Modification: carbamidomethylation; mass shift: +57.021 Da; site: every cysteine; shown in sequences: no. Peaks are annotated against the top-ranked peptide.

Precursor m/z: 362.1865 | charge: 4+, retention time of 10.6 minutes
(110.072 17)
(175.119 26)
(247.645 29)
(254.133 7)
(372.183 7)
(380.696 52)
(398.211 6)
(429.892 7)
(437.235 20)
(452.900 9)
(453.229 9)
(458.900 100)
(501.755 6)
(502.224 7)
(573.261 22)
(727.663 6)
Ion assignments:
- y1+ +R, 175.12
- y3++ +YR, 247.65
- y5++ +HE, 380.70
- y5+++, 254.13
- y6++ +I, 437.24
- y7++ +E, 501.76
- y9+++ +RE, 429.89
- y10+++ +S, 458.90
- b5+, 573.26
- y5-NH3++, 372.18
- internal SREE, 502.22
- immonium H, 110.07
Suggested sequence: ASREEIHEYRR (0.99)
PTMs: none
Theoretical neutral mass: 1444.7171 Da
Mass error: -0.2 ppm
Share of listed intensity explained: 91%
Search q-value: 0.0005
Measured neutral mass: 1444.717 Da

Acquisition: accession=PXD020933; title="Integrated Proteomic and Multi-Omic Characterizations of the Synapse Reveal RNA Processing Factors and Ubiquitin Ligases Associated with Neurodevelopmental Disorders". Species listed for the study: Homo sapiens and Mus musculus. Recorded for this sample: material: fetal cortex; time: third trimester; extract: postsynaptic density fraction. The peptides result from digestion with trypsin. Measured on Q Exactive (HCD).